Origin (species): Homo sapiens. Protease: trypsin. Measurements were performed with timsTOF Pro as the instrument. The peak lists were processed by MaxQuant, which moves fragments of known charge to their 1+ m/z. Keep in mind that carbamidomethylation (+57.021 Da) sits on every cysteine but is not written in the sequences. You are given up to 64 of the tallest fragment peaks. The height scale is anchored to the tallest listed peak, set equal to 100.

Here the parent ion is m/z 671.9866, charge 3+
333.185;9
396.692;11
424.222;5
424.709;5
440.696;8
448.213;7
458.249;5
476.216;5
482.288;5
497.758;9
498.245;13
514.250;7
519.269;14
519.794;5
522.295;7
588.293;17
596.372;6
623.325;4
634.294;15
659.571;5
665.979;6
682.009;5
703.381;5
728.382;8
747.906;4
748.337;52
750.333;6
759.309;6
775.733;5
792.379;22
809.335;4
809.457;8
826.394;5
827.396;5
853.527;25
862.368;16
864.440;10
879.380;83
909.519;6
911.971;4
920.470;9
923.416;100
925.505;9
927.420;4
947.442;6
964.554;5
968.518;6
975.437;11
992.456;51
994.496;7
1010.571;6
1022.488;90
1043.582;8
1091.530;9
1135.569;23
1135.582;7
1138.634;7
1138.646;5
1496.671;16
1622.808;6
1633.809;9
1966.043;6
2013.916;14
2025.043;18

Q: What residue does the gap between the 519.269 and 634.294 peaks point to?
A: The gap comes to 115.025. The residue that fits is aspartate (D), residue mass 115.027.

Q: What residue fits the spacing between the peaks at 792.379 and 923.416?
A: It works out to 131.037, which fits methionine (M) (residue mass 131.040).

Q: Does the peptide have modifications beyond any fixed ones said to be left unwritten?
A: No, none to report.

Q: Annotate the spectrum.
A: 333.185: y3 +SAR, 519.269: y4 +W, 634.294: y5 +D, 748.337: y6 +N, 879.380: y7 +M, 992.456: y8 +L, 1091.530: y9 +V, 588.293: b5, 792.379: b7 +FG, 396.692: b7^2, 923.416: b8 +M, 1022.488: b9 +V, 1135.569: b10 +L, 975.437: y8-NH3, 994.496: a9, 665.979: p-H2O^3

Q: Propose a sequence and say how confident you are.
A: AHEHIFGMVLMNDWSAR
ID confidence: 99%
Not ruled out: nothing close

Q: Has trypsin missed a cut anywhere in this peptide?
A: No, none.

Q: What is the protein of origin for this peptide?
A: Fumarylacetoacetase (FAH, P16930), residues 221 to 237.

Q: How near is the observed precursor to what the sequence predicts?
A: The mass error is +1.5 ppm, as the calculated m/z is 671.9856.